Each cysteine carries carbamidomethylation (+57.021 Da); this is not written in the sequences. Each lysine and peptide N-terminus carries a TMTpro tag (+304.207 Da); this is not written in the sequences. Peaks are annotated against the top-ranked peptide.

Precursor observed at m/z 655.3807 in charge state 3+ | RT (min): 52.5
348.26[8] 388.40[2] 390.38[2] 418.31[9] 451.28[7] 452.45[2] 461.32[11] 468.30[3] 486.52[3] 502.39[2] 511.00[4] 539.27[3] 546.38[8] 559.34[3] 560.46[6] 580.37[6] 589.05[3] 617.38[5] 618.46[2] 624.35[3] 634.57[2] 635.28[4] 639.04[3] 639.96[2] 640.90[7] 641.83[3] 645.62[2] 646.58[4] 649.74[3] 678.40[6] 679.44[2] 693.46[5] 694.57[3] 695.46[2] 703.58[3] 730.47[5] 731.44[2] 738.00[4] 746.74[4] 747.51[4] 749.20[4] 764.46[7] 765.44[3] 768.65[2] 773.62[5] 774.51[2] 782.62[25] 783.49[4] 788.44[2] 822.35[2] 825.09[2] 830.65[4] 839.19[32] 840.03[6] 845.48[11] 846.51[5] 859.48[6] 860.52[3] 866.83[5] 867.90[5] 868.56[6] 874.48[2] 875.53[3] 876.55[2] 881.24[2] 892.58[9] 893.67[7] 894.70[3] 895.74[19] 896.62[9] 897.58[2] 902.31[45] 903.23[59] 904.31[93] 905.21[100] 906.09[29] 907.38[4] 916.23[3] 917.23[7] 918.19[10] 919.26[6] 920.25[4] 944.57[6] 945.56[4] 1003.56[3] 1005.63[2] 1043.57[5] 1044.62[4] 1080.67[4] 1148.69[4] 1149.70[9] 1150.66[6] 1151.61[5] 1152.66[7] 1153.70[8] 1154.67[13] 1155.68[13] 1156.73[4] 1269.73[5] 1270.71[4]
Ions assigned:
348.26  b3^2
461.32  b5^2
468.30  b1
539.27  b2
559.34  y5
782.62  b12^2
788.44  y7
839.19  b13^2
845.48  y8
846.51  y8 13C
895.74  b14^2
944.57  y9
945.56  y9 13C
1043.57  y10
1044.62  y10 13C
1154.67  y11-18
1269.73  y12
1270.71  y12 13C
Likeliest peptide: YARPEVVGQTSALLR 0.99
Mods: only the fixed ones; Elemental formula: C81[13C]7H147N23[15N]2O25; Calculated monoisotopic mass: 1963.1175 Da; Precursor mass error: +1.4 ppm; Cleavages seen: 11 of 14; Protein's organism: Homo sapiens; Peptide ends: one end was not made by the enzyme; Residues whose order the peaks leave open: P4-E5, Q9-T10, S11-A12

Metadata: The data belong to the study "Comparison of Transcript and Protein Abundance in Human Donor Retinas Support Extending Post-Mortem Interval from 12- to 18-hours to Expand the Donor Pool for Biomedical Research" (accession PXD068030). Organism: Homo sapiens. Experimental condition: material: retina (macular punch inferior to fovea); mixed in multiplex: post-mortem interval 12 h and 18 h, 7 donors; fraction: high pH fraction 24% acetonitrile. The peptides result from digestion with trypsin. Which instrument and fragmentation? Orbitrap Eclipse and CID. Fragment masses are of low resolution, good to about 0.5 m/z.